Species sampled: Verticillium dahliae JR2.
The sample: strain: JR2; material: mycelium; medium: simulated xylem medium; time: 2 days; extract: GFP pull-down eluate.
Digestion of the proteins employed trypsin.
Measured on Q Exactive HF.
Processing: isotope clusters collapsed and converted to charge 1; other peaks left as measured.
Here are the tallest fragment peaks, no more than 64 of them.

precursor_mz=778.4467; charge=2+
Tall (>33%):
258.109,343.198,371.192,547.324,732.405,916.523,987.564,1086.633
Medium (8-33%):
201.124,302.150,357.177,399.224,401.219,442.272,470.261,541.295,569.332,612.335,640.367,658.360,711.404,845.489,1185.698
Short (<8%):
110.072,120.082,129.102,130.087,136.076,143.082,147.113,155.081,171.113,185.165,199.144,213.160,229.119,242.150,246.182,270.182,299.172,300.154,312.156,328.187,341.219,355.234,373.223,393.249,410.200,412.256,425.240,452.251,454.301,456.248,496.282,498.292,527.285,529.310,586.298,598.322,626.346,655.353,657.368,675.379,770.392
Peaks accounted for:
147.113	y1+
246.182	y2+
393.249	y3+
547.324	y5+
675.379	y6+
732.405	y7+
845.489	y8+
916.523	y9+
987.564	y10+
1086.633	y11+
1185.698	y12+
143.082	b2+
258.109	b3+
371.192	b4+
470.261	b5+
569.332	b6+
640.367	b7+
711.404	b8+
129.102	y1-H2O+
130.087	y1-NH3+
658.360	y6-NH3+
452.251	b5-H2O+
343.198	a4+
155.081	internal PG
171.113	internal VA
185.165	internal IV-CO
199.144	internal VV
201.124	internal DI-CO
213.160	internal IV
229.119	internal DI
242.150	internal VAA
270.182	internal VVA
299.172	internal IGQ
300.154	internal ADI
302.150	internal PGF
328.187	internal DIV
341.219	internal VVAA
355.234	internal VAAI
399.224	internal ADIV
401.219	internal PGFV
120.082	F immonium
Top candidate: AADIVVAAIGQPGFVK
Posterior probability: 0.99
PTMs: none
Elemental formula: C72H118N18O20
Monoisotopic mass: 1554.8770 Da
Precursor error: +1.2 ppm
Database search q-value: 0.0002
Precursor neutral mass: 1554.879 Da
Residues whose order the peaks leave open: P12-G13